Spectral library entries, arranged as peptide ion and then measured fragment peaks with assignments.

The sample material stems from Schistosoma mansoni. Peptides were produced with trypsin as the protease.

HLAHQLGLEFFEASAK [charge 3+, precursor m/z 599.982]
> pic 129.102 / 55 = y1-H2O
> pic 130.086 / 35 = y1-NH3
> pic 136.075 / 58
> pic 143.118 / 20
> pic 147.113 / 42 = y1
> pic 175.119 / 37
> pic 183.149 / 18
> pic 201.123 / 25 = y2-NH3
> pic 223.155 / 28 = a2
> pic 249.123 / 38
> pic 251.150 / 40 = b2
> pic 258.144 / 23
> pic 277.117 / 55
> pic 304.177 / 23 = b3-H2O
> pic 315.176 / 28
> pic 322.188 / 20 = b3
> pic 350.182 / 21
> pic 371.167 / 24
> pic 376.219 / 22 = y4
> pic 459.246 / 39 = b4
> pic 476.271 / 48
> pic 505.263 / 22 = y5
> pic 551.329 / 100
> pic 552.340 / 44
> pic 559.314 / 21 = a5
> pic 587.305 / 74 = b5
> pic 597.302 / 24
> pic 641.327 / 28
> pic 652.330 / 23 = y6
> pic 700.370 / 20
> pic 738.354 / 53
> pic 742.463 / 24
> pic 757.407 / 63 = b7
> pic 804.391 / 18
> pic 808.471 / 23
> pic 837.426 / 27
> pic 881.534 / 24
> pic 922.564 / 21
> pic 999.525 / 36
> pic 1053.495 / 18
Confidence: 99%